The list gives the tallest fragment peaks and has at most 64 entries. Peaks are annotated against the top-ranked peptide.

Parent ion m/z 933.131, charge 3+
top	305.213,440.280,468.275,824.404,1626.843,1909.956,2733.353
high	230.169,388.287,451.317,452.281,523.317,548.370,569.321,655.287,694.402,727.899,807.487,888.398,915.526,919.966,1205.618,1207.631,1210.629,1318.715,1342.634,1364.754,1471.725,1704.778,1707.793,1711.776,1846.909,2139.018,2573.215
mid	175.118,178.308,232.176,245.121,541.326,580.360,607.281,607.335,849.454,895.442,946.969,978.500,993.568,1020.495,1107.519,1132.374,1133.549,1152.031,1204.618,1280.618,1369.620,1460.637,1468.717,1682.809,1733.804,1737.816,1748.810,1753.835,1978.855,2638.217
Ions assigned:
  451.32 y1
  580.36 y2
  694.40 y3
  807.49 y4
  993.57 y5
  1364.75 y8
  1626.84 y10
  919.97 y12++
  1909.96 y13
  468.28 b1
  569.32 b2
  888.40 b5
  946.97 y13-NH3++
  824.40 b5-CH4SO
  895.44 b6-CH4SO
  1107.52 b8-CH4SO
  1369.62 b10-CH4SO
  440.28 a1
  541.33 a2
  305.21 intact tag
ID: (tmtpro)-YTM(ox)GDAPDFDRSQWLNEK(tmtpro) - 99%
Modifications: a TMTpro tag on the N-terminus, oxidation on M3 and a TMTpro tag on K18; Molecular formula: C111[13C]14H187N27[15N]4O39S; Theoretical neutral mass: 2796.3674 Da; Matched intensity: 43%; Backbone bonds with an ion: 11 of 17; Precursor neutral mass: 2796.371 Da

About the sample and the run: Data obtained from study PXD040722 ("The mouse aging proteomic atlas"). Organism: Mus musculus. Digestion of the proteins employed trypsin. Instrument of acquisition: Orbitrap Fusion Lumos.